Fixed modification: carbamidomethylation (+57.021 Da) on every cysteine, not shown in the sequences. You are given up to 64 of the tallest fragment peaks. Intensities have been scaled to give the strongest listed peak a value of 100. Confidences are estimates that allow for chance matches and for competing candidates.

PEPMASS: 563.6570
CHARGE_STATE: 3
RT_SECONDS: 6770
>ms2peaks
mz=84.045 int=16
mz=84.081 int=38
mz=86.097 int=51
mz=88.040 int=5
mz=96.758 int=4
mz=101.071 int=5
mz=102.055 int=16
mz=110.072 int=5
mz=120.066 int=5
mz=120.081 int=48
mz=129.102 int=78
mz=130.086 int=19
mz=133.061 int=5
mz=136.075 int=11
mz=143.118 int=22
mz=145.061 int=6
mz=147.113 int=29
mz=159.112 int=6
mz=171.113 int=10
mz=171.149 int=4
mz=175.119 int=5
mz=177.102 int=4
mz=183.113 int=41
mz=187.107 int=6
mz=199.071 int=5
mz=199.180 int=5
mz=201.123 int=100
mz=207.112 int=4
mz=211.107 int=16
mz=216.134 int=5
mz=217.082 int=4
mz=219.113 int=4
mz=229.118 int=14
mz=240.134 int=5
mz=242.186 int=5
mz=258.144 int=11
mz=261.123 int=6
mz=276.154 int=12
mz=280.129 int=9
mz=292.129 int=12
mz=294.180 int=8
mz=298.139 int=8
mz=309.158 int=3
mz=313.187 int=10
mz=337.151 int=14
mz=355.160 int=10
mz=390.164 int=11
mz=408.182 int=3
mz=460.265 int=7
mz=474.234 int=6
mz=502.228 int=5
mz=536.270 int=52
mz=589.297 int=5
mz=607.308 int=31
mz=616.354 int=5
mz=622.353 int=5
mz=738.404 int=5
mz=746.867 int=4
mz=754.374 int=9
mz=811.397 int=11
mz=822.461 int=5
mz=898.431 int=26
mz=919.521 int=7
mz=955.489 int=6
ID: ESLKPSKPTVSQIFK, probability 99%
Theoretical neutral mass: 1687.9509 Da | Precursor mass error: -1.0 ppm | Bonds covered: 6 of 14 | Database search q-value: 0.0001 | Source protein: Aldehyde dehydrogenase domain-containing protein (TRIADDRAFT_23891, B3RW19) | Location: 24-38 | Measured neutral mass: 1687.949 Da
Assigned peaks: [(147.113, "y1+"), (294.180, "y2+"), (622.353, "y5+"), (919.521, "y8+"), (460.265, "y8++"), (616.354, "y11++"), (217.082, "b2+"), (129.102, "y1-H2O+"), (130.086, "y1-NH3+"), (199.071, "b2-H2O+"), (102.055, "a1+"), (313.187, "internal-KPS"), (84.045, "imm(E-H2O)"), (84.081, "imm(K-NH3)"), (86.097, "imm(L/I)"), (101.071, "imm(Q)"), (120.081, "imm(F)")]
Probable second peptide in the scan: EVSGFAPYEK, 2+, precursor 563.77. Ions: b2+ 229.118, y2+ 276.154, y4+ 536.270, y5+ 607.308, y6+ 754.374, y7+ 811.397, y8+ 898.431

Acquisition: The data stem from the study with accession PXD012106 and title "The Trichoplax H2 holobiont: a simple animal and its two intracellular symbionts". organism=Trichoplax sp. H2. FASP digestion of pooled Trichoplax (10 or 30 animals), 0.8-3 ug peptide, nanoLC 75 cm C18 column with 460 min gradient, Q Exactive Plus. Recorded for this sample: material: whole animals. The proteins were cleaved with trypsin. MS/MS fragmentation: HCD.